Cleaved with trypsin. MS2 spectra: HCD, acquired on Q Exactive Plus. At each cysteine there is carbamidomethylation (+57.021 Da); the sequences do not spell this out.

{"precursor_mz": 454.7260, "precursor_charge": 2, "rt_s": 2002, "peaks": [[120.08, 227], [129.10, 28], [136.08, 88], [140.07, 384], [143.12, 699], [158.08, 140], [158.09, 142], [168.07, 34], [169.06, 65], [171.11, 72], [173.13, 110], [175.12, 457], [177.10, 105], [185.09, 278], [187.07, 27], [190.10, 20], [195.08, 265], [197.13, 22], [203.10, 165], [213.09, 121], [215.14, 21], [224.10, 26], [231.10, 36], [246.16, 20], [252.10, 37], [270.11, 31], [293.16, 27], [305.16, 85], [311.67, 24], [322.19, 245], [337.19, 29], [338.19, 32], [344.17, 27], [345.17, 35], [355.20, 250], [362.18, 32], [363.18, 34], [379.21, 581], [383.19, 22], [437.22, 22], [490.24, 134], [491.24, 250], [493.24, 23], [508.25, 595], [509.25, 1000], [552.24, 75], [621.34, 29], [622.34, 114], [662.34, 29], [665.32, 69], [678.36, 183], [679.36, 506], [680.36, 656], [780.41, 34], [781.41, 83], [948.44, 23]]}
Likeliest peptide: ETGIEGFR
Probability: 99%
Runners-up: none close
Elemental formula: C39H61N11O14
Theoretical neutral mass: 907.4399 Da
Error: -2.7 ppm
Intensity explained: 35%
Backbone bonds with an ion: 6 of 7
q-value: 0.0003
Order not shown by the fragments: E1-T2
Peak annotations:
| m/z | ion |
|---|---|
| 508.25 | y4 |
| 379.21 | y3 |
| 175.12 | y1 |
| 322.19 | y2 |
| 120.08 | Imm-F |
| 678.36 | y6 |
| 203.10 | a2 |
| 158.09 | y1-NH3 |
| 490.24 | y4-H2O |
| 213.09 | b2-H2O |
| 305.16 | y2-NH3 |
| 231.10 | b2 |
| 362.18 | y3-NH3 |
| 270.11 | b3-H2O |
| 621.34 | y5 |
| 383.19 | b4-H2O |